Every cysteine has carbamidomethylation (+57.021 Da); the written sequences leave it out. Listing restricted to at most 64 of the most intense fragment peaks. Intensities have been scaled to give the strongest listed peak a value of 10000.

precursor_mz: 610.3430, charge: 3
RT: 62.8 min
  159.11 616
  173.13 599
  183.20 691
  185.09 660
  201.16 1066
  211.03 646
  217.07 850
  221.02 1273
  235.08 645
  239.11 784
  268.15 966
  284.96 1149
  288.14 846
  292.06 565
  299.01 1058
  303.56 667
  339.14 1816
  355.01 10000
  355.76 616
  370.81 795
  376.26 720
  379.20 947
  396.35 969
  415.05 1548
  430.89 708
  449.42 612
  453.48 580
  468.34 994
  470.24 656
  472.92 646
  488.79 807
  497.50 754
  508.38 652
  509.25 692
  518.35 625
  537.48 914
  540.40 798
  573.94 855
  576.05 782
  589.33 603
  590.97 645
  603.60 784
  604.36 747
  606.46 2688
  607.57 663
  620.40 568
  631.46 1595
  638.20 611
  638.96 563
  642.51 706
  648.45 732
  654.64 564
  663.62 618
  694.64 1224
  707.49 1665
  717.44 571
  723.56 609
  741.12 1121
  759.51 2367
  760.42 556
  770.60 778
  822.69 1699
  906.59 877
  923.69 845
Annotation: 268.15 (y_2 +IK[Label:13C(6)15N(2)]), 396.35 (y_3 +Q), 606.46 (y_5 +PL), 707.49 (y_6 +T), 822.69 (y_7 +D), 923.69 (y_8 +T), 468.34 (b_4), 631.46 (b_5 +Y), 759.51 (b_6 +Q), 906.59 (b_7 +F), 607.57 (y_5 isotope), 760.42 (b_6 isotope)
Call: K[Label:13C(6)15N(2)]FIAYQFTDTPLQIK[Label:13C(6)15N(2)]
Certainty: secure, 99%
Alternative assignments: nothing close
Modified residues: a heavy SILAC label on K1 and a heavy SILAC label on K15
Formula: C75[13C]12H133N15[15N]4O23
Backbone bonds with an ion: 9 of 14
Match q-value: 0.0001
Source protein: Transcription elongation factor SPT5 (SUPT5H, O00267)
Order not fixed by the main ion series: K1-A4, P11-L12, I14-K15

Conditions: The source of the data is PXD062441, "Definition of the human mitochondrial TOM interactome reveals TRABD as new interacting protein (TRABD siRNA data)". The material is from Homo sapiens. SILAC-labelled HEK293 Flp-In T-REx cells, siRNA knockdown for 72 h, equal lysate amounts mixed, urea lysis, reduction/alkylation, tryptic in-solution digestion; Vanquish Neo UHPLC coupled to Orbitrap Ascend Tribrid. Recorded for this sample: strain: HEK293 Flp-In T-REx; material: whole cell lysate; medium: SILAC DMEM high glucose with 10% dialyzed FBS; time: 72 h after siRNA transfection; silac mix: TRABD siRNA versus non-targeting siRNA. Proteolytic enzyme: trypsin. Fragment spectra were generated by HCD and measured on Orbitrap Ascend. Fragment masses are of low resolution, good to about 0.5 m/z.